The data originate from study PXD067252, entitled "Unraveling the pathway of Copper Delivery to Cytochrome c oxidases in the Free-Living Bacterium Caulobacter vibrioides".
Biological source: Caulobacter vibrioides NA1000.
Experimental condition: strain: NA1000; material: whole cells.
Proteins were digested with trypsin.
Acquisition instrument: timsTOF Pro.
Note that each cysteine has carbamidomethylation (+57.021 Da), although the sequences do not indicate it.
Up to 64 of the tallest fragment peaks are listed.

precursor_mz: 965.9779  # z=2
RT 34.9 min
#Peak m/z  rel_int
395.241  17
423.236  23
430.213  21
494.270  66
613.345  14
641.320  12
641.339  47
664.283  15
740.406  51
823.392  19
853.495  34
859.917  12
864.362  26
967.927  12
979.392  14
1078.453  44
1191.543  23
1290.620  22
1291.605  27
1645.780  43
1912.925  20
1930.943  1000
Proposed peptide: TLAHAFVIVDEAQNCSR [0.99]
Modifications: only the fixed ones; Cleavages seen: 9 of 16; Source protein: PhoH-like protein (phoH, A0A0H3C556); Residues: 217-233; Measured neutral mass: 1929.941 Da; Order not fixed by the main ion series: T1-A3, E11-A12, Q13-R17
What each peak is: 395.24 -> a4+, 423.24 -> b4+, 494.27 -> b5+, 613.35 -> a6+, 641.34 -> b6+, 664.28 -> y5+, 740.41 -> b7+, 823.39 -> y14++, 853.50 -> b8+, 864.36 -> y7+, 979.39 -> y8+, 1078.45 -> y9+, 1191.54 -> y10+, 1290.62 -> y11+, 1645.78 -> y14+, 1930.94 -> p+